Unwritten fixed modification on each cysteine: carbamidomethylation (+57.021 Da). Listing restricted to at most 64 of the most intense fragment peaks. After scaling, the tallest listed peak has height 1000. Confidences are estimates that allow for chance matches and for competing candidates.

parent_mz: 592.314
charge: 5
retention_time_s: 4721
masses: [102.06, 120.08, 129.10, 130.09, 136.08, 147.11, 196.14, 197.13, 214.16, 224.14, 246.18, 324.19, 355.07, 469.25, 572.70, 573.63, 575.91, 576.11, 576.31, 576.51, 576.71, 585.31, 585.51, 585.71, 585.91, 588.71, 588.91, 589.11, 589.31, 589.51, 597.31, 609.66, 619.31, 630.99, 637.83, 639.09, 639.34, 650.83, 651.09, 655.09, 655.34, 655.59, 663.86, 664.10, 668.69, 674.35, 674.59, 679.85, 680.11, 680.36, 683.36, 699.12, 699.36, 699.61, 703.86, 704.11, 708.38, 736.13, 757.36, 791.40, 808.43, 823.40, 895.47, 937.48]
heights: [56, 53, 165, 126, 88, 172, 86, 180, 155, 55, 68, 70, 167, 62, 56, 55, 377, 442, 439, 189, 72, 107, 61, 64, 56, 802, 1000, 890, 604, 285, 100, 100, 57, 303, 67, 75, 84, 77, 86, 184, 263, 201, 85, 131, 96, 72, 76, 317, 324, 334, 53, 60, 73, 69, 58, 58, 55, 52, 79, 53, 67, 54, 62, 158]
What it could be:
1. QLVAREQEITAVQARM(ox)QASYREHVK | fairly confident
PTMs: oxidation on M16 | Share of listed intensity explained: 54% | Protein match: Ribosome-binding protein 1 (RRBP1, Q9P2E9) | Location: 747-771 | Taxon: Homo sapiens | Residues whose order the peaks leave open: Q1-E8, V12-H23
Annotated peaks:
  588.91 parent-NH3^5
  589.11 parent-NH3^5 M+1
  588.71 parent-H2O^5
  589.31 parent-NH3^5 M+2
  576.31 b10-NH3++
  630.99 y16+++
  589.51 parent-NH3^5 M+3
  147.11 y1+
  129.10 y1-H2O+
  937.48 b8-NH3+
  214.16 a2+
  130.09 y1-NH3+
  597.31 y15+++
  668.69 y17+++
  136.08 imm. Y
  324.19 b3-NH3+
  246.18 y2+
  808.43 b7-NH3+
  895.47 y15++
  469.25 b8-NH3++
  102.06 imm. E
  573.63 y14+++
  224.14 b2-H2O+

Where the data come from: Sample organism: Homo sapiens. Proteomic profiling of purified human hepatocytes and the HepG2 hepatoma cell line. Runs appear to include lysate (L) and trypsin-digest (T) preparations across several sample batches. The sample: method: Q Exactive, LC-MS/MS. Proteolytic enzyme: trypsin. Precursor fragmentation: HCD.